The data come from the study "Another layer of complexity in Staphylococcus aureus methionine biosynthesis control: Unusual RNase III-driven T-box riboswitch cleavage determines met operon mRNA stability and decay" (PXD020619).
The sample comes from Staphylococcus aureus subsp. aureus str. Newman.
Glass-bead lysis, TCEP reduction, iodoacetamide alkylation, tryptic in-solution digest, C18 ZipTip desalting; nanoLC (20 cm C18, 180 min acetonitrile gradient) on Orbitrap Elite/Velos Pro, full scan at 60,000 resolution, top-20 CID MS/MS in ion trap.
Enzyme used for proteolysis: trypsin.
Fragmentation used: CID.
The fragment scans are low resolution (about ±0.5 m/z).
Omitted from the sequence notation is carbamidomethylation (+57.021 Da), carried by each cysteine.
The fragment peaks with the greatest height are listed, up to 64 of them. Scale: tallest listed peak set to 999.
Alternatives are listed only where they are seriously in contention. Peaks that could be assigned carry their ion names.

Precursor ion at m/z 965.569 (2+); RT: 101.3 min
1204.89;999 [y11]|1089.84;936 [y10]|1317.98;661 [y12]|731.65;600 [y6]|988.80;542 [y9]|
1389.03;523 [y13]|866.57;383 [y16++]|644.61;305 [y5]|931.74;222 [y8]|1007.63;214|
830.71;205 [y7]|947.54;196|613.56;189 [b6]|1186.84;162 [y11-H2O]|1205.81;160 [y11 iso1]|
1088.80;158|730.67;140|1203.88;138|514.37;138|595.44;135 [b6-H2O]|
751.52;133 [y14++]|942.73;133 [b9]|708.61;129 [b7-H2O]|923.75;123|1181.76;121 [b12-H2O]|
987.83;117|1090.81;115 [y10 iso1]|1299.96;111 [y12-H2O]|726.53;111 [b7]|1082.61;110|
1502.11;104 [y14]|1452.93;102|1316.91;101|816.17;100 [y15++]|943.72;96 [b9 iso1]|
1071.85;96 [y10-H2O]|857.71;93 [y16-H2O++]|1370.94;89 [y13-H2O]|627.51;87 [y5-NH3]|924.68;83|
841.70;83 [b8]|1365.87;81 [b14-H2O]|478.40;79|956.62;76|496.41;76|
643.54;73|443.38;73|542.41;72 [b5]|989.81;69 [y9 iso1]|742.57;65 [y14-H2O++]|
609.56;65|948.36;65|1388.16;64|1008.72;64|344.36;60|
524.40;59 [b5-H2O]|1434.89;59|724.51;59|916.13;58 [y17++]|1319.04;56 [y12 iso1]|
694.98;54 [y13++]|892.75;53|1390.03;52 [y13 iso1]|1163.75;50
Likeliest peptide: VVTELALDTGTVSPLLK[Label:13C(6)15N(2)]R[Label:13C(6)15N(4)]
Match confidence: 0.99
Next best: nothing close
Modifications: a heavy SILAC label on K17 and a heavy SILAC label on R18; Formula: C73[13C]12H150N16[15N]6O27; Monoisotopic mass: 1929.1265 Da; Bonds covered: 13 of 17; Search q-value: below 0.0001; Source protein: HTH-type transcriptional regulator MgrA (mgrA, P0C1S0); Precursor neutral mass: 1929.123 Da; Residues whose order the peaks leave open: P14-R18